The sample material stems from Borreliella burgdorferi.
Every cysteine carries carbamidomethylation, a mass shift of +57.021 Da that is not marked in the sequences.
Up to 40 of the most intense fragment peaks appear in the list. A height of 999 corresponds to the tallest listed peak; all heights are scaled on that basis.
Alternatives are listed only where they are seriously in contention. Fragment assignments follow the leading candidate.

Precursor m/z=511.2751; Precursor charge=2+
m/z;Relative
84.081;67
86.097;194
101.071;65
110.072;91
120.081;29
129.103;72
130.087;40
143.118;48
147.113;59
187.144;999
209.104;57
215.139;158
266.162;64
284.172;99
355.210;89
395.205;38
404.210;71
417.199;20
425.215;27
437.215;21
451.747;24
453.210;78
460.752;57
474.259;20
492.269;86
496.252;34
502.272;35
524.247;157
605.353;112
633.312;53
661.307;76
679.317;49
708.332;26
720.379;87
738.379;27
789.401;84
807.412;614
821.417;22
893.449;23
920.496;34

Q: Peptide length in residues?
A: Residue count: 9.

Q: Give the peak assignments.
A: 807.412 -> y7, 404.210 -> y7^2, 920.496 -> y8 +L, 460.752 -> y8^2, 215.139 -> b2 +TL, 633.312 -> b5 +RM[Oxidation]N[Deamidated], 789.401 -> y7-18, 395.205 -> y7-18^2, 451.747 -> y8-18^2, 437.215 -> b8-17^2, 187.144 -> a2, 502.272 -> parent-18^2, 86.097 -> immonium L/I

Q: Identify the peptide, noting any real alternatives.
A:
1. TLRM[Oxidation]N[Deamidated]LSGI (probable)